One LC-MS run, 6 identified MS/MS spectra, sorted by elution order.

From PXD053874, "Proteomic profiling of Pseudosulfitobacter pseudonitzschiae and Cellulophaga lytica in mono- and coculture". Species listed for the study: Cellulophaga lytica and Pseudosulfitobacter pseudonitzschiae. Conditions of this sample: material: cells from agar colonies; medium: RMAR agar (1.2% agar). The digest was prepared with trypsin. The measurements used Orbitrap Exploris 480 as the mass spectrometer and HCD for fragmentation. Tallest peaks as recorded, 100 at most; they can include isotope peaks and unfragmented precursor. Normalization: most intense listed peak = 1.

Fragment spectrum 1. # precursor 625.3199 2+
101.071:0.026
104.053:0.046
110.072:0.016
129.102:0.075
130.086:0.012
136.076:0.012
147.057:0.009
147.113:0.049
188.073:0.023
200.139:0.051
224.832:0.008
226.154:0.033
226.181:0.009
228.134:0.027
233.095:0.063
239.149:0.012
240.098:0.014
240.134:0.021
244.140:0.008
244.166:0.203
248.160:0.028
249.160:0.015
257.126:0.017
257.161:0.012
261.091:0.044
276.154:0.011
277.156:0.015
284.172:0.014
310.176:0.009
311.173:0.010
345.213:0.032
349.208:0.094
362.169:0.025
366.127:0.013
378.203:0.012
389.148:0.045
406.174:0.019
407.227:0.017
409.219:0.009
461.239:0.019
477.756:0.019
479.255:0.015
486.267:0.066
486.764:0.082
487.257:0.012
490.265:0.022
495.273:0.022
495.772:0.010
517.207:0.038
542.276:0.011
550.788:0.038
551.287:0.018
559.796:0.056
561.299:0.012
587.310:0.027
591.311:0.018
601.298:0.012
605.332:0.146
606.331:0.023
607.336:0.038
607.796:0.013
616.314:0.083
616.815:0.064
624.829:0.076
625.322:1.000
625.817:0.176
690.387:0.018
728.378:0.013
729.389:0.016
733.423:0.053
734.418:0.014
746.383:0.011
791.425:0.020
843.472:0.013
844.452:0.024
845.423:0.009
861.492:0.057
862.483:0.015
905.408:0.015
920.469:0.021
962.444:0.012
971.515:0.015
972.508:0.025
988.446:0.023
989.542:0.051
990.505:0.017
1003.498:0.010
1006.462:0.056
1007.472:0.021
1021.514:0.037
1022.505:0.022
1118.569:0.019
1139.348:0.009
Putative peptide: MEQQKPYTPK
Confidence: very high
Alternatives: none
Mass error: +6.4 ppm
Bond coverage: 8 of 9
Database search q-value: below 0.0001
Measured neutral mass: 1248.625 Da
Ion assignments: imm. Q = 101.071, imm. M = 104.053, y1-H2O = 129.102, y1-NH3 = 130.086, imm. Y = 136.076, y1 = 147.113, y2-H2O = 226.154, a2 = 233.095, y2 = 244.166, internal QQ = 257.126, internal QK = 257.161, b2 = 261.091, y3 = 345.213, internal PYT = 362.169, b3 = 389.148, y8-H2O 2+ = 486.267, y8-NH3 2+ = 486.764, y4-H2O = 490.265, y8 2+ = 495.273, y8 2+ iso1 = 495.772, b4 = 517.207, y9-H2O 2+ = 550.788, y9-H2O 2+ iso1 = 551.287, y9 2+ = 559.796, y5 = 605.332, y5 iso1 = 606.331, parent-H2O 2+ = 616.314, parent-H2O 2+ iso1 = 616.815, y6 = 733.423, y7-H2O = 843.472, y7-NH3 = 844.452, y8-NH3 = 972.508, b8-H2O = 988.446, y8 = 989.542, b8 = 1006.462, b8 iso1 = 1007.472
Likely co-fragmented peptide: NLTETVGSDKGK [z=2] - b2 = 228.134, y6 = 591.311, y8 = 791.425, y9 = 920.469, y10 = 1021.514

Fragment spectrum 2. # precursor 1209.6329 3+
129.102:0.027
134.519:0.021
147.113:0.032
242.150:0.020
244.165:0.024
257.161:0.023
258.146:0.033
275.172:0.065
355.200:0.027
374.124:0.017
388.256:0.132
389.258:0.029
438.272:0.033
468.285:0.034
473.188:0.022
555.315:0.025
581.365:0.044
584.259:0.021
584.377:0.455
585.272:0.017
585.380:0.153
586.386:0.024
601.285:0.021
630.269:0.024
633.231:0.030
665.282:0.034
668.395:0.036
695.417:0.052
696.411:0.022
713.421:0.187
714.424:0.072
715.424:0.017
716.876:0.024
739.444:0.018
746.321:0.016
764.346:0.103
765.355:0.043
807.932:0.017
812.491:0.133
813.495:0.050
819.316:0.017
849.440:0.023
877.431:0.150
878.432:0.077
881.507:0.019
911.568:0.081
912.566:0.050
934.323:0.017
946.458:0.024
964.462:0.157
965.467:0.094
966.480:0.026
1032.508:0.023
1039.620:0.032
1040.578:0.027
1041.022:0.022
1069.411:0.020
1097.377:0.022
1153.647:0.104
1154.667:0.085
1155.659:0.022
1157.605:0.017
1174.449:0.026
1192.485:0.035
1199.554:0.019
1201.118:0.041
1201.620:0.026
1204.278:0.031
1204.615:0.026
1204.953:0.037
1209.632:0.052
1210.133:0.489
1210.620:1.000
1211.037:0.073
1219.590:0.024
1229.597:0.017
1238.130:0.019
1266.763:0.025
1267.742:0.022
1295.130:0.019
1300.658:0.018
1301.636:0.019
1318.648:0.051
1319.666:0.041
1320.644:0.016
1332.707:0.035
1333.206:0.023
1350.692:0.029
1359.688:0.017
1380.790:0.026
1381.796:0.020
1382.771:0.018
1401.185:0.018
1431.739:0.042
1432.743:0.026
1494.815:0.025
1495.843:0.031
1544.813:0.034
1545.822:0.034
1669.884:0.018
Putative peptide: YKDEEVISPGTVIISAAANC[+71.0371]NNINQVVEPVLQK
Confidence: high
Alternatives: none
Measured neutral mass: 3625.877 Da
Ion assignments: y1-H2O = 129.102, y1 = 147.113, internal LQ = 242.150, y4 2+ = 244.165, y2-H2O = 257.161, y2-NH3 = 258.146, y2 = 275.172, internal ISPG = 355.200, y3 = 388.256, y3 iso1 = 389.258, internal PVLQ = 438.272, internal PGTVI = 468.285, internal DEEV = 473.188, internal PGTVII = 581.365, y5 = 584.377, y5 iso1 = 585.380, y5 iso2 = 586.386, b11-H2O 2+ = 601.285, b5 = 665.282, y6-H2O = 695.417, y6 = 713.421, y6 iso1 = 714.424, y6 iso2 = 715.424, b6 = 764.346, b6 iso1 = 765.355, b15-NH3 2+ = 807.932, y7 = 812.491, y7 iso1 = 813.495, a7 = 849.440, b7 = 877.431, b7 iso1 = 878.432, y8 = 911.568, y8 iso1 = 912.566, b8-H2O = 946.458, b8 = 964.462, b8 iso1 = 965.467, y9 = 1039.620, y10 = 1153.647, parent 3+ = 1209.632, b11 = 1219.590, y11 = 1266.763, b12-H2O = 1300.658, b12-NH3 = 1301.636, b12 = 1318.648, y12 = 1380.790, y12 iso1 = 1381.796, b13 = 1431.739, b13 iso1 = 1432.743, y13 = 1494.815, b14 = 1544.813, b14 iso1 = 1545.822

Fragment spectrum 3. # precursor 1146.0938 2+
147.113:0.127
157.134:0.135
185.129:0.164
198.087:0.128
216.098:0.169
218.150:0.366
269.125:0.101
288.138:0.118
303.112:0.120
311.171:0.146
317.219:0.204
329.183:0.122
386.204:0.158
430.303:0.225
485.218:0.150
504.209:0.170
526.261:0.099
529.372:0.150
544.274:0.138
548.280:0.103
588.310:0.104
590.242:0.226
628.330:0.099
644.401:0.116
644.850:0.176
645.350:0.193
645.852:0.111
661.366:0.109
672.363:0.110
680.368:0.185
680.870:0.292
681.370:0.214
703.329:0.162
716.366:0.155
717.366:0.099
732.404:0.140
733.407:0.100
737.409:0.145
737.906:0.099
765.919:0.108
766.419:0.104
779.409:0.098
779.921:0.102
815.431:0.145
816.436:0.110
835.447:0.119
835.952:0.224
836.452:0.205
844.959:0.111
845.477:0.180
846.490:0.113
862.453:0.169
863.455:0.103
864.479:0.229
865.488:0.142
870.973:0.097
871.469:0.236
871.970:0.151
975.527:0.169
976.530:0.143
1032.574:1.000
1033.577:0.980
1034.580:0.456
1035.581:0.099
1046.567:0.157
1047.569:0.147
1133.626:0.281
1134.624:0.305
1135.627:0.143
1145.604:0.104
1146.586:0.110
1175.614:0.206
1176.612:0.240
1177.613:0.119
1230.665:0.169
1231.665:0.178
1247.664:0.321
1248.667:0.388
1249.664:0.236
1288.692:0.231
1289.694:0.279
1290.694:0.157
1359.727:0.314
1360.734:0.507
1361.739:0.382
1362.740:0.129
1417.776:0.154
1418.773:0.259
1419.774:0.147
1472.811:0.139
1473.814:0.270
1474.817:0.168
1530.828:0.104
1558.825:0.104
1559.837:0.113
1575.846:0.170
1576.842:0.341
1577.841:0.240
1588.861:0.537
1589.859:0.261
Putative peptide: LC[+71.0371]C[+71.0371]QIPVTDAIDNVVFTVAK
Confidence: high
Alternatives: none
Measured neutral mass: 2290.173 Da
Ion assignments: y1 = 147.113, y2 = 218.150, b2 = 288.138, y3 = 317.219, b4 = 590.242, b5 = 703.329, y14-H2O 2+ = 737.409, y14-H2O 2+ iso1 = 737.906, y15 = 1588.861, y15 iso1 = 1589.859
Likely co-fragmented peptide: ALENSLPHLAELALGGTAVGTGLNTPAGYDVLVAK [z=3] - b2 = 185.129, y4 = 430.303, y5 = 529.372, b6 = 628.330, y6 = 644.401, y8 = 864.479, b9 = 975.527, y10 = 1032.574, b10 = 1046.567, y11 = 1133.626, b11 = 1175.614, y12 = 1247.664, b12 = 1288.692, b13 = 1359.727, y14 = 1417.776, b14 = 1472.811, y16 = 1575.846

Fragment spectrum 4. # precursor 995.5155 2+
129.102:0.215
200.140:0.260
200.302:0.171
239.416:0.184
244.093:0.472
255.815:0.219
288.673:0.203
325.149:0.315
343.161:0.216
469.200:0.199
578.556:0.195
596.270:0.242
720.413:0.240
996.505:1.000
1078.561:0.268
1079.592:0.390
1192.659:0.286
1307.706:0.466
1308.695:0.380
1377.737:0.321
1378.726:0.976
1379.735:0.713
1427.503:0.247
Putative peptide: ENVGNVADINLMLTSMLR
Confidence: high
Alternatives: none
Mass error: +7.1 ppm
Bond coverage: 5 of 17
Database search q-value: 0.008
Measured neutral mass: 1989.016 Da
Ion assignments: b2 = 244.093, b3-H2O = 325.149, b3 = 343.161, b6-NH3 = 596.270, y6 = 720.413, y9 = 1078.561, y12 = 1377.737

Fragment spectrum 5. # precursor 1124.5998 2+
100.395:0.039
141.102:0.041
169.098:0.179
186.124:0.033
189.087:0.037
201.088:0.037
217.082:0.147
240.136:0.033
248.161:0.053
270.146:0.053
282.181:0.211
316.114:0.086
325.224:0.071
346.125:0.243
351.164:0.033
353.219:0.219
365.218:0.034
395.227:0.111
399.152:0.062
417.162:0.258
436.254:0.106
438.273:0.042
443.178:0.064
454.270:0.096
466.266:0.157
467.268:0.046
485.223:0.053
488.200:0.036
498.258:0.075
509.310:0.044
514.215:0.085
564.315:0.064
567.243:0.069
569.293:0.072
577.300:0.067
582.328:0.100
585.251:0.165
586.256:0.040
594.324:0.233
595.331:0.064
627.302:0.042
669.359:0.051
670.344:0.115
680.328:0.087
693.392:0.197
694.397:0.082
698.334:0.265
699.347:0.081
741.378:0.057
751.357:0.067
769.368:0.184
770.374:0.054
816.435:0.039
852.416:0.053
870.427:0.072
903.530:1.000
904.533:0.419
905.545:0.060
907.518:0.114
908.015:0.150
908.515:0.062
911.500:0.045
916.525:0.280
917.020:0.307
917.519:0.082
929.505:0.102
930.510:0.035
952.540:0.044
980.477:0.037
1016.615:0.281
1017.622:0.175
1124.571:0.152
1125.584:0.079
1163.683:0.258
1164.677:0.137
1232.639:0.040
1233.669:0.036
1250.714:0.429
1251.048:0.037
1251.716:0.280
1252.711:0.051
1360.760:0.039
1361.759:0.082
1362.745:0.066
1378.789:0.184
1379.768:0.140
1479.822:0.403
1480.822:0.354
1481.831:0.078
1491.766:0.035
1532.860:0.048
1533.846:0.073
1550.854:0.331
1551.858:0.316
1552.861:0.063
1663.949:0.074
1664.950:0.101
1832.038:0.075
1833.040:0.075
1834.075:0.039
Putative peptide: TDEAPALATQSFLPIVQAFTK
Confidence: very high
Alternatives: none
Mass error: +2.8 ppm
Bond coverage: 17 of 20
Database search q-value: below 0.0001
Measured neutral mass: 2247.185 Da
Ion assignments: internal AP-CO = 141.102, internal AP = 169.098, a2 = 189.087, internal EA = 201.088, b2 = 217.082, internal APA = 240.136, y2 = 248.161, internal PAL = 282.181, internal DEA = 316.114, b3 = 346.125, internal APAL = 353.219, y3 = 395.227, b4-H2O = 399.152, b4 = 417.162, internal PIVQ = 438.273, y4 = 466.266, y4 iso1 = 467.268, internal PIVQA = 509.310, b5 = 514.215, b6-H2O = 567.243, y5-NH3 = 577.300, internal PALATQ = 582.328, b6 = 585.251, b6 iso1 = 586.256, y5 = 594.324, y5 iso1 = 595.331, a7 = 670.344, b7-H2O = 680.328, y6 = 693.392, y6 iso1 = 694.397, b7 = 698.334, a8 = 741.378, b8-H2O = 751.357, b8 = 769.368, b8 iso1 = 770.374, b9-H2O = 852.416, b9 = 870.427, y8 = 903.530, y8 iso1 = 904.533, y8 iso2 = 905.545, y17-H2O 2+ = 907.518, y17-NH3 2+ = 908.015, y17-NH3 2+ iso1 = 908.515, y17 2+ = 916.525, y17 2+ iso1 = 917.020, y17 2+ iso2 = 917.519, b10-H2O = 980.477, y9 = 1016.615, y9 iso1 = 1017.622, y10 = 1163.683, y10 iso1 = 1164.677, y11 = 1250.714, y11 iso1 = 1251.716, y11 iso2 = 1252.711, y12-H2O = 1360.760, y12-NH3 = 1361.759, y12 = 1378.789, y13 = 1479.822, y13 iso1 = 1480.822, y13 iso2 = 1481.831, y14-H2O = 1532.860, y14-NH3 = 1533.846, y14 = 1550.854, y14 iso1 = 1551.858, y14 iso2 = 1552.861, y15 = 1663.949, y15 iso1 = 1664.950, y17 = 1832.038, y17 iso1 = 1833.040

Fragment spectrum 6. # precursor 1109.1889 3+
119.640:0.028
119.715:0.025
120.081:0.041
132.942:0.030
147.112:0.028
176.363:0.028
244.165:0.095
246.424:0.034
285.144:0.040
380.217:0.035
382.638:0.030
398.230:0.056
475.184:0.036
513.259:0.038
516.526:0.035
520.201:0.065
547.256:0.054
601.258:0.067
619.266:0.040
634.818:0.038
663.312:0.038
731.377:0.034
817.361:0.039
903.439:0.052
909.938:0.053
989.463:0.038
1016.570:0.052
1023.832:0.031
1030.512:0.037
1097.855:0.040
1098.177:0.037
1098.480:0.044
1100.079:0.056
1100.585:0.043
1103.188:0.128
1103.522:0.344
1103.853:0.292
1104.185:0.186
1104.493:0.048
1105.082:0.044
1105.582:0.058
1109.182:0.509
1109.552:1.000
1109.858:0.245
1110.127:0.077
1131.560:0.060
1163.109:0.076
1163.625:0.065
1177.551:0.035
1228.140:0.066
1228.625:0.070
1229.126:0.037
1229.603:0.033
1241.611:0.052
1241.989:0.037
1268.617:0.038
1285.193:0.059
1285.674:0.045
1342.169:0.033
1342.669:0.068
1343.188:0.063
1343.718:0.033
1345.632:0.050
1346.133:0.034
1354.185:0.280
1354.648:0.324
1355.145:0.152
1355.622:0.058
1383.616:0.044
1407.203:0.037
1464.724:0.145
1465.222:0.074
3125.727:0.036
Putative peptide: QEDFVPEKFLENMESSFHDATIAISNNGR
Confidence: high
Alternatives: none
Mass error: +2.7 ppm
Bond coverage: 7 of 28
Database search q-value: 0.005
Measured neutral mass: 3324.545 Da
Ion assignments: imm. F = 120.081, b4 = 520.201, y5 = 547.256, b5-H2O = 601.258, b5 = 619.266, y12 2+ = 634.818, y7 = 731.377, parent-H2O 3+ = 1103.188, y20 2+ = 1103.522, parent 3+ = 1109.182, y11 = 1131.560, y12 = 1268.617, b11-NH3 = 1345.632